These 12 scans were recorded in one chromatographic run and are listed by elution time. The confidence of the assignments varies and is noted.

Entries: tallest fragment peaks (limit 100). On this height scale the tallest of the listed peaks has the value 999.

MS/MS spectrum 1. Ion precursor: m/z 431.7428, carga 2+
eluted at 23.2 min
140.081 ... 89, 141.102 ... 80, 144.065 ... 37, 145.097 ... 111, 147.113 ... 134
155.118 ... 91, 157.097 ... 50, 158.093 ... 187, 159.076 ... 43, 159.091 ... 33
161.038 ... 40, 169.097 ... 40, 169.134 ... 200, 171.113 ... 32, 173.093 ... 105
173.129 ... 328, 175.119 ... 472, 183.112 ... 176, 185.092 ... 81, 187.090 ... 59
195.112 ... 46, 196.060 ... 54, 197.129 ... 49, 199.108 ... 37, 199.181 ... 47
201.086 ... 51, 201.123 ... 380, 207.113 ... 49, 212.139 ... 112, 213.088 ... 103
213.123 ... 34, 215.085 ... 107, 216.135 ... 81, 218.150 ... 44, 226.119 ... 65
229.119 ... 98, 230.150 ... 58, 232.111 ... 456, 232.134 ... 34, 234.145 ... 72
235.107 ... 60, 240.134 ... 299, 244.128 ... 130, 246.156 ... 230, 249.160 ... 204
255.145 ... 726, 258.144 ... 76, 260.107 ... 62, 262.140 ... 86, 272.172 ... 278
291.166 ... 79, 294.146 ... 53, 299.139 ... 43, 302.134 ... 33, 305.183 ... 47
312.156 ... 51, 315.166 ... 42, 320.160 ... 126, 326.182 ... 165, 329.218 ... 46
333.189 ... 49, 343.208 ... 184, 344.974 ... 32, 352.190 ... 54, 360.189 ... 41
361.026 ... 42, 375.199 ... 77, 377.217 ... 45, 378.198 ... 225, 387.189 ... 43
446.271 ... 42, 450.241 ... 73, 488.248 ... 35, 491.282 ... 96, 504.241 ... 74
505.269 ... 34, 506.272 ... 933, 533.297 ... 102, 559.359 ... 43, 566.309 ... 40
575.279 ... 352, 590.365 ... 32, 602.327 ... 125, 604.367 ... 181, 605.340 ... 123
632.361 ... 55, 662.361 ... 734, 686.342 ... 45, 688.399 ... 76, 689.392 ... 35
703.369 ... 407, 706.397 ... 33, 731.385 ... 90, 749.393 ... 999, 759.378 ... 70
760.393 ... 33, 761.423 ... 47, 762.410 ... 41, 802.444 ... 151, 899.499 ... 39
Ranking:
- LSGVYAPR	90%
Calculated monoisotopic mass: 861.4709 Da; Explained intensity: 52%; Observed mass: 861.471 Da
Marked peaks: int(AP-CO) = 141.10 | int(GV) = 157.10 | y_1-NH3 = 158.09 | int(AP) = 169.10 | a_2 = 173.13 | y_1 = 175.12 | b_2-H2O = 183.11 | b_2 = 201.12 | int(YA-CO) = 207.11 | int(SGV-H2O) = 226.12 | a_3 = 230.15 | int(YA) = 235.11 | b_3-H2O = 240.13 | int(SGV) = 244.13 | y_2-NH3 = 255.15 | b_3 = 258.14 | y_2 = 272.17 | int(GVY) = 320.16 | y_3-NH3 = 326.18 | y_3 = 343.21 | y_7^2 = 375.20 | y_4 = 506.27 | y_5 = 605.34 | y_6 = 662.36 | y_7-H2O = 731.39 | y_7 = 749.39
Probably co-isolated: TAELIGTR (2+), giving b_2 = 173.09 | b_3 = 302.13 | y_3 = 333.19 | y_4 = 446.27 | y_5 = 559.36 | y_6 = 688.40

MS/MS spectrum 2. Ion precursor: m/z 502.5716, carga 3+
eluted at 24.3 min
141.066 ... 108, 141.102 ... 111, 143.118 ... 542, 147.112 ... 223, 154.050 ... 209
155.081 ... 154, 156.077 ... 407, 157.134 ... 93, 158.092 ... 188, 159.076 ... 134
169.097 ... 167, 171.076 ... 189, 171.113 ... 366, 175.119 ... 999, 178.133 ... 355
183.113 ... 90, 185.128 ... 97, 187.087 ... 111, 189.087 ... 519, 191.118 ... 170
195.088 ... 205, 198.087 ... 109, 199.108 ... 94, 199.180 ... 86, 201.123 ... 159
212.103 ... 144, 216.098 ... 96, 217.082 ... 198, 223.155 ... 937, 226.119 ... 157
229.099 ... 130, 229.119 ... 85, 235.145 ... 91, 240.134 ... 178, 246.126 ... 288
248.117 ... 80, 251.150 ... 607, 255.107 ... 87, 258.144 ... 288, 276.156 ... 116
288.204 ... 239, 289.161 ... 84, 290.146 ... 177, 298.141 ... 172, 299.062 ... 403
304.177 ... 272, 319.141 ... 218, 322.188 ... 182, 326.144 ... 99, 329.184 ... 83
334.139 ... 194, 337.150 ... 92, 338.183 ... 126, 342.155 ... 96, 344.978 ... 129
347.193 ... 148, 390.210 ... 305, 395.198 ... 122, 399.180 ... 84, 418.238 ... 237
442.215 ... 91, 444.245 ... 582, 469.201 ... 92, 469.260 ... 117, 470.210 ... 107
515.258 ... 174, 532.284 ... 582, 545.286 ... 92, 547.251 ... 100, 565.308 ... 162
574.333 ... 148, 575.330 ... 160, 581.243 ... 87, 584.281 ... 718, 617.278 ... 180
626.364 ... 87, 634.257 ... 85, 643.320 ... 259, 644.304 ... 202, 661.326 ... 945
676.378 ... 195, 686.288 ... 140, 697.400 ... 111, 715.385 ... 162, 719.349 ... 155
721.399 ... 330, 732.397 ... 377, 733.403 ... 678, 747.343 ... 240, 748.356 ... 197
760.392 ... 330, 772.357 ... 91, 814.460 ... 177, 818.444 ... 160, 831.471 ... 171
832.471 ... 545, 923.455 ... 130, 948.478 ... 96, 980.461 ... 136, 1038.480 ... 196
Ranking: unidentified
Observed mass: 1504.693 Da
A peptide near this m/z would explain some peaks: HIAFDYVENKDR (3+), giving y_1 = 175.12 | b_2 = 251.15 | y_2 = 290.15 | b_3 = 322.19 | y_3 = 418.24 | y_4 = 532.28 | b_5 = 584.28 | y_5 = 661.33 | b_6 = 747.34 | y_6 = 760.39 | y_7 = 923.46 | y_8 = 1038.48

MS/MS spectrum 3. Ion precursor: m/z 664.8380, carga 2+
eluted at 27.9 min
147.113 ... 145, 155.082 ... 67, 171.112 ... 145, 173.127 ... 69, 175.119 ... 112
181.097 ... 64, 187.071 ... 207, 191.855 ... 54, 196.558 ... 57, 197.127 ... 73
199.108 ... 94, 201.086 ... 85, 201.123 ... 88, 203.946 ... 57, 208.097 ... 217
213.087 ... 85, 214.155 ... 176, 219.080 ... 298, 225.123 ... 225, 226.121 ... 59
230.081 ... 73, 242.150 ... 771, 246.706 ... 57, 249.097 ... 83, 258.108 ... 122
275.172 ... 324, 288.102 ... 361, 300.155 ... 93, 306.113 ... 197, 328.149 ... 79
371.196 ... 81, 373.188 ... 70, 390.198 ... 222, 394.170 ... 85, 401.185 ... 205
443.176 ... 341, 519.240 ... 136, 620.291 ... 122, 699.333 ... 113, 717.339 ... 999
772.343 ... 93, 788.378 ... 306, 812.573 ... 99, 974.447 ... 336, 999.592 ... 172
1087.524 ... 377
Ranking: no reliable match
Observed mass: 1327.661 Da

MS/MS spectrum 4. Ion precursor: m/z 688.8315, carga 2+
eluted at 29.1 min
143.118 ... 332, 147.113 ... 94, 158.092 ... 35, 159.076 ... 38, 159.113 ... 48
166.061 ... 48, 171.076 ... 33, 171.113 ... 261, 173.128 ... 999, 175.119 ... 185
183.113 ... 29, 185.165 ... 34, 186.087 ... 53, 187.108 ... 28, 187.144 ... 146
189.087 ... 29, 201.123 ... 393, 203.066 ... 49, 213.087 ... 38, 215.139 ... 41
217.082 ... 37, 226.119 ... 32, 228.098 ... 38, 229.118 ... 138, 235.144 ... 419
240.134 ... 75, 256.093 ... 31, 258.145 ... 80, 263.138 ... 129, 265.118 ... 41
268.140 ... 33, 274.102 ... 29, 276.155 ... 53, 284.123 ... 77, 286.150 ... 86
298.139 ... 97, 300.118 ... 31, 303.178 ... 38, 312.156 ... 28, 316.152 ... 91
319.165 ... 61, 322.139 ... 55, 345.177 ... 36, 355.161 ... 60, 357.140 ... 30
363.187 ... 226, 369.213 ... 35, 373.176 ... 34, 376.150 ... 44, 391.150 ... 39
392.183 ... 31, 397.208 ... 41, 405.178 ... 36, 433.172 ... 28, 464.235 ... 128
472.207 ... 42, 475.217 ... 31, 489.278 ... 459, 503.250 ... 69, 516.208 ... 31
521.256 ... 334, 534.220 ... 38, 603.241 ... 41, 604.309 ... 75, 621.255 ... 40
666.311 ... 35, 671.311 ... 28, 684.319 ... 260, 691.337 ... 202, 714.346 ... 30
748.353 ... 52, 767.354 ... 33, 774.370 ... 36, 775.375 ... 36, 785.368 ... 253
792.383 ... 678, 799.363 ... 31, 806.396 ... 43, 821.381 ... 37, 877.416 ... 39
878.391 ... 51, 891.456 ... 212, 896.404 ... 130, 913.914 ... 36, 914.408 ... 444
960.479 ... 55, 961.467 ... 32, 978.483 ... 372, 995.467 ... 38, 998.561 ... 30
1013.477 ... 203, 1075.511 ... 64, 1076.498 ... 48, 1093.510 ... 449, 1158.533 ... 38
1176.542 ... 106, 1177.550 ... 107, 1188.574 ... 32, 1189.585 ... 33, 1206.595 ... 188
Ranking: no peptide assigned
Observed mass: 1375.648 Da
A peptide near this m/z would explain some peaks: AVIDSVTSDSVQR (2+), giving b_2 = 171.11 | y_1 = 175.12 | y_2 = 303.18 | y_4 = 489.28 | y_5 = 604.31 | y_6 = 691.34 | y_7 = 792.38 | y_8 = 891.46 | y_9 = 978.48 | y_10 = 1093.51 | y_11 = 1206.60

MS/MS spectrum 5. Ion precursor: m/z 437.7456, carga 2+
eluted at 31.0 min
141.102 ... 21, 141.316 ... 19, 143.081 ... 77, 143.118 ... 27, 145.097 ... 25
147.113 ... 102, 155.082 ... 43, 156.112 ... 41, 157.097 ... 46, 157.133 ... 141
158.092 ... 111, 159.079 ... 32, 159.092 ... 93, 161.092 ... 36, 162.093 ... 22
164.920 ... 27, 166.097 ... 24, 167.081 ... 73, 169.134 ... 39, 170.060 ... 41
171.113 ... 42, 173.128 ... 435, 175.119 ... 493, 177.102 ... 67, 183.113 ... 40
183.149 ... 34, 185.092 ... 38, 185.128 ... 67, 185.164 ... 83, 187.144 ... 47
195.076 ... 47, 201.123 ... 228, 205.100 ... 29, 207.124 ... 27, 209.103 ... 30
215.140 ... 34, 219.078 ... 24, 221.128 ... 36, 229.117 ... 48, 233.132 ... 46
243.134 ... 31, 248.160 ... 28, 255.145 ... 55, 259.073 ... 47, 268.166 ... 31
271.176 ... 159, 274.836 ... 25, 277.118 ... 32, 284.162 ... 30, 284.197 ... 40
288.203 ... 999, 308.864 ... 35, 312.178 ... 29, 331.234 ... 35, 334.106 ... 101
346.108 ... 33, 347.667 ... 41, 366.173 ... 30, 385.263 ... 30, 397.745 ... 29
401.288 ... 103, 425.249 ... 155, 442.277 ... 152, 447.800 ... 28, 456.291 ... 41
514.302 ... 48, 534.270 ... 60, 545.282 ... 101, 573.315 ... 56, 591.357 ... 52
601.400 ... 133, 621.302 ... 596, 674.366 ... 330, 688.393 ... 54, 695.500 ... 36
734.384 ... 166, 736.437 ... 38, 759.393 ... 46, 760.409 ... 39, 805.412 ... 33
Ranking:
- TVTMPGLR	75%
Observed mass: 873.477 Da
Marked peaks: int(GL-CO) = 143.12 | int(PG) = 155.08 | y_1-NH3 = 158.09 | int(GL) = 171.11 | a_2 = 173.13 | y_1 = 175.12 | b_2-H2O = 183.11 | b_2 = 201.12 | int(PGL) = 268.17 | y_2-NH3 = 271.18 | b_3-H2O = 284.16 | y_2 = 288.20 | y_4-NH3 = 425.25 | y_4 = 442.28 | y_5 = 573.32 | y_6 = 674.37

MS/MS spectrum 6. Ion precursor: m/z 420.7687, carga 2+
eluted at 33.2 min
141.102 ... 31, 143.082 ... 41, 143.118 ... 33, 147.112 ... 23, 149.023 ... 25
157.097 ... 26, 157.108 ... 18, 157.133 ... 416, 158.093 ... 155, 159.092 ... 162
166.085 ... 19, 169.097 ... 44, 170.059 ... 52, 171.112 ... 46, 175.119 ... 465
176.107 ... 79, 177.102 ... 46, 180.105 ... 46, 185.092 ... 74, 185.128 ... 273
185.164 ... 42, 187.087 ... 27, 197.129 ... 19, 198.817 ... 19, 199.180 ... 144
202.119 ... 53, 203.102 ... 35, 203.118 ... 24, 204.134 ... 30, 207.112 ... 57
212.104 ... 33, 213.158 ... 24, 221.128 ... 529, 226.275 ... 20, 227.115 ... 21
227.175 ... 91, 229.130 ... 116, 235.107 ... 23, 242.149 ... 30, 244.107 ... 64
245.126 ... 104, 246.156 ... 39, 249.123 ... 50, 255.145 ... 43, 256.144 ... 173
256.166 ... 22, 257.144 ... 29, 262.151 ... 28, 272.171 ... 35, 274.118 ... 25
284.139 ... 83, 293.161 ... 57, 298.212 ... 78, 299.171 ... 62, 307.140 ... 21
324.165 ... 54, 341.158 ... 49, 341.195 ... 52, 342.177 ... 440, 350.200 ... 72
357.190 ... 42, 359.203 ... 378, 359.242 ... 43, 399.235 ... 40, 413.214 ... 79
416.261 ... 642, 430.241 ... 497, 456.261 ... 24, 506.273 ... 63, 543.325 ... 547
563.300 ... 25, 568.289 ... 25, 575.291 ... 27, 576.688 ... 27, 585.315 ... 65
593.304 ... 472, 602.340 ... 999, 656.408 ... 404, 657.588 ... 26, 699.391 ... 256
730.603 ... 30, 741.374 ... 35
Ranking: unassigned
Observed mass: 839.523 Da

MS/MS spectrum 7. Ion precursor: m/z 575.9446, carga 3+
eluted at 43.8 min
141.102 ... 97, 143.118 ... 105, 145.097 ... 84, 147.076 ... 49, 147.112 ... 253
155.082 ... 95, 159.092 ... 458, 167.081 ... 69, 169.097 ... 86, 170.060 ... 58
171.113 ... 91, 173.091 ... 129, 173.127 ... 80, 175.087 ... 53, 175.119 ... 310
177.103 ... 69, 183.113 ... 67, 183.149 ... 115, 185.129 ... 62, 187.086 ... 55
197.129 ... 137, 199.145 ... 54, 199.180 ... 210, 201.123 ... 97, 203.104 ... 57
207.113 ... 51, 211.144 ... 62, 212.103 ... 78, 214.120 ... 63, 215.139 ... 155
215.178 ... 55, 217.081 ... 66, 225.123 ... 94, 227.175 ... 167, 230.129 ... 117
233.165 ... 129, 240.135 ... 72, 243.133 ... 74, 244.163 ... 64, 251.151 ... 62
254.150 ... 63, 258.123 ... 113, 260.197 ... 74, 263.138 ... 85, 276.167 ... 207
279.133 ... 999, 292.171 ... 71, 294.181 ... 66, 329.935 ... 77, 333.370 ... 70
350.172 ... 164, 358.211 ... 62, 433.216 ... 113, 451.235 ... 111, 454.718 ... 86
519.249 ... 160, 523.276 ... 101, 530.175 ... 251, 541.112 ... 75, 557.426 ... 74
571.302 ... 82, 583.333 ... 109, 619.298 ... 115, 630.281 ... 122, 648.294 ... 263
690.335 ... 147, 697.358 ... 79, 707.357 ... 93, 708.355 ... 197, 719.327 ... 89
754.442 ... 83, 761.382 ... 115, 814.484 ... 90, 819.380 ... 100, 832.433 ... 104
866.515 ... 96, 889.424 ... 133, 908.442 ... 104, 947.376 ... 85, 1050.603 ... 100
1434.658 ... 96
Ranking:
- EALHWAQEIENETR	98%
Calculated monoisotopic mass: 1724.8118 Da; Explained intensity: 26%; From protein: Pentatricopeptide repeat-containing protein 5, mitochondrial (MMYC01_210388, A0A175VR68); Observed mass: 1724.812 Da
Marked peaks: immonium W = 159.09 | a_2 = 173.09 | y_1 = 175.12 | y_2 = 276.17 | b_4-H2O = 433.22 | b_4 = 451.24 | y_4 = 519.25 | b_5-H2O = 619.30 | y_5-H2O = 630.28 | y_5 = 648.29 | b_6-H2O = 690.34 | b_6 = 708.36 | y_6 = 761.38 | b_7-NH3 = 819.38

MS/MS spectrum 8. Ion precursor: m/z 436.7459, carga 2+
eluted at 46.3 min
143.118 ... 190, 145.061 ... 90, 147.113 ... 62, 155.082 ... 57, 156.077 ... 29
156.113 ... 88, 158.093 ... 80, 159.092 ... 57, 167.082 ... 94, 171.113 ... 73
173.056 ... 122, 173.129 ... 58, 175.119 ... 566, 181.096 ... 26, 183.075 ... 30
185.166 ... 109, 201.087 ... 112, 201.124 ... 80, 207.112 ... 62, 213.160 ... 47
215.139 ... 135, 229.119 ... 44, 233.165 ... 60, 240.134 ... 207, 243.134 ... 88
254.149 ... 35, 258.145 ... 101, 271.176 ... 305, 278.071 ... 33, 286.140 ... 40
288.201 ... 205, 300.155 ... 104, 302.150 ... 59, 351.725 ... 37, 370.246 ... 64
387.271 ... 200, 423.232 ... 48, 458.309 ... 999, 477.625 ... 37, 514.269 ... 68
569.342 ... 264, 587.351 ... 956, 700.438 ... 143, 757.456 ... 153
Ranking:
- DIADAIVR	85%
Calculated monoisotopic mass: 871.4763 Da; Explained intensity: 36%; From protein: DNA-directed RNA polymerase subunit (MMYC01_207737, A0A175VVP4); Observed mass: 871.477 Da
Marked peaks: y_1-NH3 = 158.09 | y_1 = 175.12 | a_2 = 201.12 | b_2 = 229.12 | b_3 = 300.16 | y_3-NH3 = 370.25 | y_3 = 387.27 | y_4 = 458.31 | y_7 = 757.46

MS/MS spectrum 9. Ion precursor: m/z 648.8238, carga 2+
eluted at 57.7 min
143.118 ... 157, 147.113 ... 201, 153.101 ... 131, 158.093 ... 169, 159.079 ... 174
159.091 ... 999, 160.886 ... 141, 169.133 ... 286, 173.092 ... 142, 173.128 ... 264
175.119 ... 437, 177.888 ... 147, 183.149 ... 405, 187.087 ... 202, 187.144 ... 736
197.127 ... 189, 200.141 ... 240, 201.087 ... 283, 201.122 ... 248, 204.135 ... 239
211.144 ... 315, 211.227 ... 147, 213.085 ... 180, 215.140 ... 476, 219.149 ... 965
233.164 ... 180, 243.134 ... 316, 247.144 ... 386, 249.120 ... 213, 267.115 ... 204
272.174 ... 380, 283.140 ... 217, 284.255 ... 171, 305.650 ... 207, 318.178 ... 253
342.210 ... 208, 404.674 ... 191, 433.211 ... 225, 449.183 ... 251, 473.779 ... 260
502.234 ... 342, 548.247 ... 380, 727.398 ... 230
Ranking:
- FVANWFVDNGK	50%
Observed mass: 1295.633 Da
Marked peaks: y_1 = 147.11 | immonium W = 159.09 | y_2 = 204.14 | a_2 = 219.15 | b_2 = 247.14 | b_3 = 318.18 | int(WFVD) = 548.25

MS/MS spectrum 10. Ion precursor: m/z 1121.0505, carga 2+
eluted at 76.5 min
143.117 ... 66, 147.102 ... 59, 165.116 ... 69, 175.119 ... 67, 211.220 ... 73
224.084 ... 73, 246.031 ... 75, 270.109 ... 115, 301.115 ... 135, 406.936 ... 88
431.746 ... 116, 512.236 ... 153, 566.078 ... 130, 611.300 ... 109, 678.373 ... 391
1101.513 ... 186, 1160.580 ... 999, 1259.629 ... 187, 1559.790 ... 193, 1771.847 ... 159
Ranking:
- AVQGDPDGLEVPGGGVDFVWAR	60%
Observed mass: 2240.086 Da
Marked peaks: a_2 = 143.12 | y_1 = 175.12 | int(GDP) = 270.11 | int(QGD) = 301.12 | int(PDGLE) = 512.24 | int(PDGLEV) = 611.30 | y_5 = 678.37 | y_11 = 1160.58 | y_12 = 1259.63

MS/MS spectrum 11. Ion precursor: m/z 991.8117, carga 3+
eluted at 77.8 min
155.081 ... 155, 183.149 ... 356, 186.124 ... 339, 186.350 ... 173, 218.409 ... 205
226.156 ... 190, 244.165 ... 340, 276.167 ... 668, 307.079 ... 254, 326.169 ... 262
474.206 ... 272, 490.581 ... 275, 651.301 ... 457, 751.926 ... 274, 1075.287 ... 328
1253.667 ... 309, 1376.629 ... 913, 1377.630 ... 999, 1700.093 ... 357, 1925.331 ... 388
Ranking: not identified
Observed mass: 2972.413 Da

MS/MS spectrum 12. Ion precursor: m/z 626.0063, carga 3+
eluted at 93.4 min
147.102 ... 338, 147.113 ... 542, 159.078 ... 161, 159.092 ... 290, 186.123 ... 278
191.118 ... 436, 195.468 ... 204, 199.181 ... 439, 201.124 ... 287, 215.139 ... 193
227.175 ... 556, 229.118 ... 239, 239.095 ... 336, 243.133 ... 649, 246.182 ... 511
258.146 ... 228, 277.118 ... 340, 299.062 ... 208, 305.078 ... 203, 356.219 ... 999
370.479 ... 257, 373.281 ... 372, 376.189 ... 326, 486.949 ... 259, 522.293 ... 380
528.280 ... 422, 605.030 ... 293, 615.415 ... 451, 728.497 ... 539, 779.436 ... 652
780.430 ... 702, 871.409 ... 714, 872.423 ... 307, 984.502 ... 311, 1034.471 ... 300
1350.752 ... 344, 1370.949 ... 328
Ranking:
- GQDKVIDDLLSAVFEVK	90%
Calculated monoisotopic mass: 1874.9989 Da; Explained intensity: 23%; From protein: V-type proton ATPase subunit G (MMYC01_203890, A0A175WCQ5); Observed mass: 1874.997 Da
Marked peaks: y_1 = 147.11 | y_2 = 246.18 | int(SAV) = 258.15 | int(VFE) = 376.19 | y_4 = 522.29 | b_5 = 528.28 | y_7 = 779.44 | b_9 = 984.50

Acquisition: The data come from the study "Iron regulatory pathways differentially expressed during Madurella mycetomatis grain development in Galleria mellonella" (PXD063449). The sample was prepared from Madurella mycetomatis. Recorded for this sample: strain: MM55; material: mycelia; treatment: iron limitation; time: 7 days; medium: iron-deplete yeast nitrogen base with glucose and glutamine, pH 6.5; extract: SDS lysate, FASP tryptic digest. The peptides result from digestion with trypsin. Instrument: Q Exactive, HCD.